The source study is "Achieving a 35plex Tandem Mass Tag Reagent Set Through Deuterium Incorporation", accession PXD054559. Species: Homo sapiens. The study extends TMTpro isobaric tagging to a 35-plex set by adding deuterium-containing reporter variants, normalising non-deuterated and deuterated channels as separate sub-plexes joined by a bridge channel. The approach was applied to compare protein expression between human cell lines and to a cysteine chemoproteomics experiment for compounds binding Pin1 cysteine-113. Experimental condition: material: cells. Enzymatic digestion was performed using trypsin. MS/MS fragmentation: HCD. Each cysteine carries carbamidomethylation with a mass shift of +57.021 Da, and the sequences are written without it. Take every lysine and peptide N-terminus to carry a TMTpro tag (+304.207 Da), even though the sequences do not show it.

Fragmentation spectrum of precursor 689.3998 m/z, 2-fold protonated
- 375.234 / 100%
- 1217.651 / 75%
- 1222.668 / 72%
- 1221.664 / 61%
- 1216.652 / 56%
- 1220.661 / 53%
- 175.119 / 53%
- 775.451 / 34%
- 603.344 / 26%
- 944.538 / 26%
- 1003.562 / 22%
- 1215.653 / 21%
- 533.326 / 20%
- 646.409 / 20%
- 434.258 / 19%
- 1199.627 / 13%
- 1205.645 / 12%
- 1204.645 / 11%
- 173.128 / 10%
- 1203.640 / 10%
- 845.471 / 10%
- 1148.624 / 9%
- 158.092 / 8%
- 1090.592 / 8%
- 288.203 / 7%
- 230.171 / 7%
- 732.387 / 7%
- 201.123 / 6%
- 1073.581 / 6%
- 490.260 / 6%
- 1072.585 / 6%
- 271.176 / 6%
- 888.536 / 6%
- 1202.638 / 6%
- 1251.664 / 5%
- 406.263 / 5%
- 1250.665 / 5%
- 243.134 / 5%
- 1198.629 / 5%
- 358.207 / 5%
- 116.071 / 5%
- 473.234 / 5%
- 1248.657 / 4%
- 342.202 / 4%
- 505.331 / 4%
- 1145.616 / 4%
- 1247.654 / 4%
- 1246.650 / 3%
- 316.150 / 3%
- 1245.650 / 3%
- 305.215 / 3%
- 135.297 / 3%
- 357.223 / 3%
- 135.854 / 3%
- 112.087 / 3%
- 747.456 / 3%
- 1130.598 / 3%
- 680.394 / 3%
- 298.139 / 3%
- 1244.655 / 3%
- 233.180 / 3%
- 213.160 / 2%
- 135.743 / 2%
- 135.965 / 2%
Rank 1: EVLELDSIR
Probability: 99%
Modifications: only the fixed ones
Molecular formula: C54[13C]7H105N13[15N]2O20
Theoretical neutral mass: 1376.7836 Da
Intensity explained: 50%
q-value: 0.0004
Protein: ADP-ribosylation factor-like protein 2 (ARL2, P36404)
Protein positions: 140-148
Residues the ladder does not order: none
Fragment assignments:
112.087: Imm-R-NH3
158.092: y1-NH3+
173.128: internal SI-CO
175.119: y1+
201.123: internal SI
213.160: internal VL
243.134: internal LE
271.176: y2-NH3+
288.203: y2+
298.139: internal LDS-H2O
305.215: tag ion
316.150: internal LDS
342.202: internal VLE
357.223: y3-H2O+
358.207: y3-NH3+
375.234: y3+
406.263: a1+
434.258: b1+
473.234: y4-NH3+
490.260: y4+
505.331: a2+
533.326: b2+
603.344: y5+
646.409: b3+
680.394: precursor-H2O++
732.387: y6+
747.456: a4+
775.451: b4+
845.471: y7+
888.536: b5+
944.538: y8+
1003.562: b6+
1072.585: b7-H2O+
1073.581: b7-H2O+ 13C
1090.592: b7+